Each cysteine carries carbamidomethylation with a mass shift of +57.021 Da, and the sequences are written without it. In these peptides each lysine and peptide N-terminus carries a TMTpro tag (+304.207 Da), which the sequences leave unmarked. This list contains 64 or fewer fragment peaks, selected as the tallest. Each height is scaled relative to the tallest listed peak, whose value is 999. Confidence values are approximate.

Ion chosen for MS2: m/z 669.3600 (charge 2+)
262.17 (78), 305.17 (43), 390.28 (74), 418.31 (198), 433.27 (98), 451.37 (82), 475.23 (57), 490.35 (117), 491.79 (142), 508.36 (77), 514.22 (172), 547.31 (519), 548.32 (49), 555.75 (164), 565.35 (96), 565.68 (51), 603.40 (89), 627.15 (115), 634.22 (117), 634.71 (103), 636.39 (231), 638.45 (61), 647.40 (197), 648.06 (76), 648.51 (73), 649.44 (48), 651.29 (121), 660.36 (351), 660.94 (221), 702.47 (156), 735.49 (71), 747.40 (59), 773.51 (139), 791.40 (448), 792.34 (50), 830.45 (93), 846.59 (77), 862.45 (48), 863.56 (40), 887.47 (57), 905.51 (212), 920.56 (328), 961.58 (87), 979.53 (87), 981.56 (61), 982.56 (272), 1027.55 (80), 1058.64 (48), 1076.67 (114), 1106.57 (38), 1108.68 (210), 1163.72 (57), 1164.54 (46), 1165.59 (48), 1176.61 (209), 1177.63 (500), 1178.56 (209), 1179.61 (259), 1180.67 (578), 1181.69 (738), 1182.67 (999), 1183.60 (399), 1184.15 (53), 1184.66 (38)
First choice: QGWDAVTTR
Estimated probability: 0.99
Next best: n/a
Modifications: only the fixed ones | Chemical formula: C52[13C]7H93N15[15N]2O18 | Intensity explained: 22% | Bonds covered: 6 of 8 | Protein: Transcriptional regulator, TetR family (KY5_3436c, A0A291QAH8) | Protein positions: 29-37 | Organism: Streptomyces formicae | Order taken from the database: W3-D4
Ion assignments: 547.31 y5, 905.51 y8, 433.27 b1, 490.35 b2, 791.40 b4, 862.45 b5, 961.58 b6, 1163.72 b8, 830.45 y7-H2O, 887.47 y8-H2O, 773.51 b4-H2O, 660.36 prec-H2O 2+, 548.32 y5 M+1, 792.34 b4 M+1, 1164.54 b8 M+1

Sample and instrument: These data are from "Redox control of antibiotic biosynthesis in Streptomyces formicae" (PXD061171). Sampled organism(s): Streptomyces formicae. Experimental condition: material: whole-cell biomass; medium: SFM agar; time: 5 days growth. Proteins were proteolysed with trypsin. Setup: Orbitrap Eclipse, CID. Fragment m/z values are accurate only to about 0.5.